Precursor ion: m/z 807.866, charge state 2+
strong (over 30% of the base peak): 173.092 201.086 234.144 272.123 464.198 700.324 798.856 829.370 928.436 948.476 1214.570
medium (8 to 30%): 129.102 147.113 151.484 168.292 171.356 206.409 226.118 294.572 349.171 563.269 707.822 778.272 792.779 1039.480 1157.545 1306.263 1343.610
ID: EAAEGTQVEHVDDSK - 99%
Bonds covered: 12 of 14
Neutral mass: 1613.717 Da
Identified fragments: 147.113 y1 | 234.144 y2 | 349.171 y3 | 464.198 y4 | 563.269 y5 | 700.324 y6 | 829.370 y7 | 928.436 y8 | 1157.545 y10 | 1214.570 y11 | 1343.610 y12 | 707.822 y13^2 | 201.086 b2 | 272.123 b3 | 129.102 y1-H2O | 1039.480 y9-NH3 | 173.092 a2 | 798.856 precursor-H2O^2

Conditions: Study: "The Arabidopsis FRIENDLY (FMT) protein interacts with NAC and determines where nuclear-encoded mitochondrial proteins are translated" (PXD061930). The specimen is from Arabidopsis thaliana. The sample: material: seedlings; time: 8 days growth, 6 h biotin labelling; medium: liquid medium; extract: streptavidin-purified biotinylated proteins, on-bead trypsin digest. Digestion of the proteins employed trypsin. Spectra from Q Exactive Plus.